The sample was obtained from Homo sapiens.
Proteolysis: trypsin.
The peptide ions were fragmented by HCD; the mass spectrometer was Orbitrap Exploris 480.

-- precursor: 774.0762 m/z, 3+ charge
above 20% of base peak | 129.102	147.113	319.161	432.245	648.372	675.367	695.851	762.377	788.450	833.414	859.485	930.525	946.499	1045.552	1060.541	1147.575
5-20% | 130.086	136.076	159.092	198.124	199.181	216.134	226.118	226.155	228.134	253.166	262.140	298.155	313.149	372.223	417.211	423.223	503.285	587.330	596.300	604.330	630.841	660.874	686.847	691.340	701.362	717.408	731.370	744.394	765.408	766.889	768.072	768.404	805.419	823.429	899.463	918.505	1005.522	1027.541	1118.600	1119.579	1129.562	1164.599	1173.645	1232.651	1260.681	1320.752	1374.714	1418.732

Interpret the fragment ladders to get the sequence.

Converting the precursor at m/z 774.0762 (3+) to neutral mass gives 2319.207 Da.

The y ions, taken from the C-terminus, build up from water plus a proton (19.018):
y1 147.113: +128.095 = K
y2 262.140: +115.027 = D
y3 319.161: +57.021 = G
y4 432.245: +113.084 = L/I
y5 503.285: +71.040 = A
y6 604.330: +101.045 = T
y7 675.367: +71.037 = A
y8 788.450: +113.083 = L/I
y9 859.485: +71.035 = A
y10 930.525: +71.040 = A
y11 1045.552: +115.027 = D
y12 1173.645: +128.093 = K
y13 1260.681: +87.036 = S
y14 1374.714: +114.033 = N
Intact peptide (MH+) less the final y ion: 945.50 = unidentified residues

b series, read from the N-terminus, beginning at a proton (1.007):
b ion 691.340: +690.333 = unidentified residues
b ion 762.377: +71.037 = A
b ion 833.414: +71.037 = A
b ion 946.499: +113.085 = L/I
b ion 1060.541: +114.042 = N
b ion 1147.575: +87.034 = S

These singly charged ions give only part of the sequence: (690.333 Da)AALNSKDAALATALGDK. Any L could be I.

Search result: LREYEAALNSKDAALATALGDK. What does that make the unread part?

LREYE weighs 690.334, for the gap of 690.333.
Whole peptide: calculated 2319.207 Da, measured 2319.207.

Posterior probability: 99%
Peak identities: 147.113 = y1, 262.140 = y2, 319.161 = y3, 432.245 = y4, 503.285 = y5, 604.330 = y6, 675.367 = y7, 788.450 = y8, 859.485 = y9, 930.525 = y10, 1045.552 = y11, 1173.645 = y12, 587.330 = y12^2, 1260.681 = y13, 630.841 = y13^2, 1374.714 = y14, 691.340 = b5, 762.377 = b6, 833.414 = b7, 417.211 = b7^2, 946.499 = b8, 1060.541 = b9, 1147.575 = b10, 695.851 = b12^2, 731.370 = b13^2, 766.889 = b14^2, 823.429 = b15^2, 129.102 = y1-H2O, 130.086 = y1-NH3, 1027.541 = y11-H2O, 253.166 = b2-NH3, 1129.562 = b10-H2O, 686.847 = b12-H2O^2, 805.419 = a7, 918.505 = a8, 1119.579 = a10, 768.072 = precursor-H2O^3, 768.404 = precursor-NH3^3, 198.124 = int SK-H2O, 216.134 = int SK, 228.134 = int LN, 136.076 = Y immonium